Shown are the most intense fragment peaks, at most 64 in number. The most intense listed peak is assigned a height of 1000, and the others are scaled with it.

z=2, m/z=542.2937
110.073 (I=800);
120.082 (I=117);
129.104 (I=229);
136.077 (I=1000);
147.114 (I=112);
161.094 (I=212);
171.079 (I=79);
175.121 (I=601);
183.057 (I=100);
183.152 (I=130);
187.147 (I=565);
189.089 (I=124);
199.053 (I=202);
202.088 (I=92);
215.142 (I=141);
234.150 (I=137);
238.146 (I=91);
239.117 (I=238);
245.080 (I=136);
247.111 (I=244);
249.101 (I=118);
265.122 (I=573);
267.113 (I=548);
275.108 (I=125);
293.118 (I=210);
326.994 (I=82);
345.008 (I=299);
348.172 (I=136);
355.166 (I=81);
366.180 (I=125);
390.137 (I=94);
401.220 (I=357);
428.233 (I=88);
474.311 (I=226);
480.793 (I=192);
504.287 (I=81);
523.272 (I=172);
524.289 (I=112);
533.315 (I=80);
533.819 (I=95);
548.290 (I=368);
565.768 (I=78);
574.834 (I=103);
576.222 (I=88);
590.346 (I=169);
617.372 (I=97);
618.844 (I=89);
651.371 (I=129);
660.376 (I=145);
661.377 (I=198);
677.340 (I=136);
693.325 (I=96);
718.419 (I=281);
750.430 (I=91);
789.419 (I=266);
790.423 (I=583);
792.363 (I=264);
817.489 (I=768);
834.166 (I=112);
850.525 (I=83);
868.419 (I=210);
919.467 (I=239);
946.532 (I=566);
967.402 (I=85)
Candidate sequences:
1) HEVTLTIDR: 99%
Error: +0.8 ppm
Matched intensity: 30%
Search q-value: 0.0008
Identified fragments: 175.121 [y1]; 504.287 [y4]; 617.372 [y5]; 718.419 [y6]; 817.489 [y7]; 946.532 [y8]; 267.113 [b2]; 366.180 [b3]; 249.101 [b2-H2O]; 348.172 [b3-H2O]; 239.117 [a2]; 110.073 [imm(H)]

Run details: Species sampled: Drosophila melanogaster. The sample: strain: Schneider 2 (S2) cells; material: cultured cells; medium: Sf-900II serum-free medium. Digestion was done with trypsin.